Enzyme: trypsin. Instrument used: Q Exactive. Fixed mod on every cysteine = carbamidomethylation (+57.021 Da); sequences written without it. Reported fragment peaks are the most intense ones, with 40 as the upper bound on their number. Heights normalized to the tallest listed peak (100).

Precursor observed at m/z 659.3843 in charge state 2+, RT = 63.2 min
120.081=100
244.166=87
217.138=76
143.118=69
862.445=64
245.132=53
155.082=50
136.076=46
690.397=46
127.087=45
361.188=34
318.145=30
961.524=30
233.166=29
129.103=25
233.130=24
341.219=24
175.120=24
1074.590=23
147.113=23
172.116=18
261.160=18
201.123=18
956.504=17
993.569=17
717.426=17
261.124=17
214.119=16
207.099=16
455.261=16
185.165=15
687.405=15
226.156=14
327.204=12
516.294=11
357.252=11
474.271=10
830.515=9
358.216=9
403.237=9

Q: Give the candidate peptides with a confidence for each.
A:
  AVGPYINVFLPK (prob. 99%)

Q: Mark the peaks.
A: 147.11 (y1) | 244.17 (y2) | 357.25 (y3) | 717.43 (y6) | 830.52 (y7) | 993.57 (y8) | 961.52 (b9) | 1074.59 (b10) | 129.10 (y1-H2O) | 226.16 (y2-H2O) | 143.12 (a2) | 318.15 (GPY internal) | 327.20 (INV internal) | 358.22 (FLP internal) | 361.19 (NVF internal) | 474.27 (INVF internal) | 120.08 (imm(F)) | 136.08 (imm(Y))

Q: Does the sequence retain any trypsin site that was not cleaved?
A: Zero missed sites.

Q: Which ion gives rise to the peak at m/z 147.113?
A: m/z 147.113 represents y1, namely the last residue (K), charge 1+.

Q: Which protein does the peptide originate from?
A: Arginine--tRNA ligase (argS, A0AA87TEW0, Treponema medium), residues 85 to 96.